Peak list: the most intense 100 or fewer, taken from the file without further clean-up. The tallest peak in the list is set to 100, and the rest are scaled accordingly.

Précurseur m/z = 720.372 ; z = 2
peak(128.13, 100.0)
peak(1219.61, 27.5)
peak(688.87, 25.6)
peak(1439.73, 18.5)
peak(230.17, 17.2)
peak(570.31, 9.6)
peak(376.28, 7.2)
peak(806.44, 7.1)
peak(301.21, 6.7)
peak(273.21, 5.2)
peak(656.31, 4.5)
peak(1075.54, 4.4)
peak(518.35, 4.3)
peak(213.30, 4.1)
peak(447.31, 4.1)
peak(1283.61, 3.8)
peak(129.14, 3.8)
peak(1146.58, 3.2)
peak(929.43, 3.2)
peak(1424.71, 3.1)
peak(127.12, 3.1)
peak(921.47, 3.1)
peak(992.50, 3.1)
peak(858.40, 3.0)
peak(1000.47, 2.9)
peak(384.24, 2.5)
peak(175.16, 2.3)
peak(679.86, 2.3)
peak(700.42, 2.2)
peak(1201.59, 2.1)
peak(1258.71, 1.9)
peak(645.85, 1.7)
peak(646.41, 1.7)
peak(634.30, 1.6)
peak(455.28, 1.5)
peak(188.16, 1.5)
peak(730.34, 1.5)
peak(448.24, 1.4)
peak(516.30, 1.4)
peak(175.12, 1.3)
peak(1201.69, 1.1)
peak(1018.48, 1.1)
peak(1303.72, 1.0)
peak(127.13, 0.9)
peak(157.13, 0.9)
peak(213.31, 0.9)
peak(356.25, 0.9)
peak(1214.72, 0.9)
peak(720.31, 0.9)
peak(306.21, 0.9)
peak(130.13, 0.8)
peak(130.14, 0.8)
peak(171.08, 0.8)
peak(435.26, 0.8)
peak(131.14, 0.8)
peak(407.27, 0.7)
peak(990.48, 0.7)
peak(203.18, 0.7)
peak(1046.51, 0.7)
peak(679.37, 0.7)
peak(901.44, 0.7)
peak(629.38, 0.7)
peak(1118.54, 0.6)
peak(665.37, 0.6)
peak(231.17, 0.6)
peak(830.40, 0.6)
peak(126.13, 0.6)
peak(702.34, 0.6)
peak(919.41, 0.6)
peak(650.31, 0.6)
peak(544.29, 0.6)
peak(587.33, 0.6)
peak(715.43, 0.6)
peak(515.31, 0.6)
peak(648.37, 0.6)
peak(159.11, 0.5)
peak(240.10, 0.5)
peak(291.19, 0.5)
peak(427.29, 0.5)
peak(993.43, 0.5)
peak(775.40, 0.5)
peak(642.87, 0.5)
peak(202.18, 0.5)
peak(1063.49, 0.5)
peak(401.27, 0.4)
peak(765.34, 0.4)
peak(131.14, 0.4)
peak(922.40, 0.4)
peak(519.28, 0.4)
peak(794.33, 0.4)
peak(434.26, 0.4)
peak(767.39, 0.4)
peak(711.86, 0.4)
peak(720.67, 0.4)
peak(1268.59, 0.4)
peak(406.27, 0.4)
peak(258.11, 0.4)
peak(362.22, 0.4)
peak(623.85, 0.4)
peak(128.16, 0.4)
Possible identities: {"[TMT6plex]-AM[Oxidation]AN[Deamidated]C[Carbamidomethyl]QAAK[TMT6plex]": "99%"}
Chemical formula: C53[13C]8H104N14[15N]2O19S2 | Calculated monoisotopic mass: 1438.7314 Da | Bonds covered: 8 of 8 | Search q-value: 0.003 | Protein match: Fructose-bisphosphate aldolase B (ALDOB, P05062) | Organism: Homo sapiens | Observed mass: 1438.729 Da | Order not shown by the fragments: none
Annotated peaks:
- 376.28: y1
- 447.31: y2
- 518.35: y3
- 646.41: y4
- 806.44: y5
- 921.47: y6
- 992.50: y7
- 301.21: b1
- 448.24: b2
- 519.28: b3
- 634.30: b4
- 794.33: b5
- 922.40: b6
- 993.43: b7
- 629.38: y4-NH3
- 1075.54: y8-CH4SO
- 384.24: b2-CH4SO
- 455.28: b3-CH4SO
- 570.31: b4-CH4SO
- 730.34: b5-CH4SO
- 858.40: b6-CH4SO
- 929.43: b7-CH4SO
- 1000.47: b8-CH4SO
- 273.21: a1
- 711.86: precursor-NH3²⁺
- 1439.73: precursor
- 230.17: cleaved tag
- 126.13: reporter ion
- 127.12: reporter ion
- 127.13: reporter ion
- 128.13: reporter ion
- 129.14: reporter ion
- 130.13: reporter ion
- 130.14: reporter ion
- 131.14: reporter ion
- 131.14: reporter ion
- 231.17: cleaved tag M+1

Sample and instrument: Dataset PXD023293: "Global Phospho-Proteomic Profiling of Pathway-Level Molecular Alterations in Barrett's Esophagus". Organism(s): Homo sapiens. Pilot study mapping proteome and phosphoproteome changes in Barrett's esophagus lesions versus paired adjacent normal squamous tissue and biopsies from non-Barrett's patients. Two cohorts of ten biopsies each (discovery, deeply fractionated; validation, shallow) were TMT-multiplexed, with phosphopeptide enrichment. Conditions of this sample: material: esophageal biopsy; multiplexed: Barrett's esophagus, paired adjacent normal and non-Barrett's control biopsies. Peptides were generated by digestion with trypsin. Note that the instrument was Q Exactive HF-X. Where isotope peaks gave a fragment's charge, it was converted to its singly charged m/z.